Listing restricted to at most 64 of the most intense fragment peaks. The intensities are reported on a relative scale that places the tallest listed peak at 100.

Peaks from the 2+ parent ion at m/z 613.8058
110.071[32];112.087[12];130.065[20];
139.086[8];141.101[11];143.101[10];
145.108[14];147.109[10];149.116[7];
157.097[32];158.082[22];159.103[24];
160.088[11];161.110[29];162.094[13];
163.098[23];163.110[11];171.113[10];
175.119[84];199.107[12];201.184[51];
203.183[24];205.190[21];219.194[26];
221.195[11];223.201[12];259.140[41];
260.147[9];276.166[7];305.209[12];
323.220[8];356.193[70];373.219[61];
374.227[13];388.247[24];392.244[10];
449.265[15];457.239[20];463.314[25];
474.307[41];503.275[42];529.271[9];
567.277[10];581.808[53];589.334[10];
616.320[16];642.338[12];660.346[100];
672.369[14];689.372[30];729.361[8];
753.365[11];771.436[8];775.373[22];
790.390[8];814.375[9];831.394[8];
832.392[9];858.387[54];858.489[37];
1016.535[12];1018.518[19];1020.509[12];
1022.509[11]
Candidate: (+304.21)-M(+15.99)DWTPTR - 0.99
PTMs: an iTRAQ 8-plex tag on the N-terminus and oxidation on M1; Elemental formula: C46[13C]7H83N14[15N]O16S; Precursor error: -8.0 ppm; Explained intensity: 38%; Backbone bonds with an ion: 5 of 6; Source protein: Endo-1,3-beta-glucosidase (PHATRDRAFT_54973, B7G945); Residues: 188-194; Order not fixed by the main ion series: W3-T4
Fragment assignments: {"Imm-R-NH3": 112.087, "y1": 175.119, "y2-NH3": 259.140, "y2": 276.166, "y3-NH3": 356.193, "y3": 373.219, "y4-NH3": 457.239, "b2-CH4SO": 503.275, "b2": 567.277, "precursor-CH4SO^2": 581.808, "y5-H2O": 642.338, "y5": 660.346, "y6": 775.373}

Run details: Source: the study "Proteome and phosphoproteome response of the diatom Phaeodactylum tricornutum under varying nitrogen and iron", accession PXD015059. The sample was taken from Phaeodactylum tricornutum. Conditions of this sample: material: cells. Protease used: trypsin. Mass spectrometer used: LTQ Orbitrap Velos.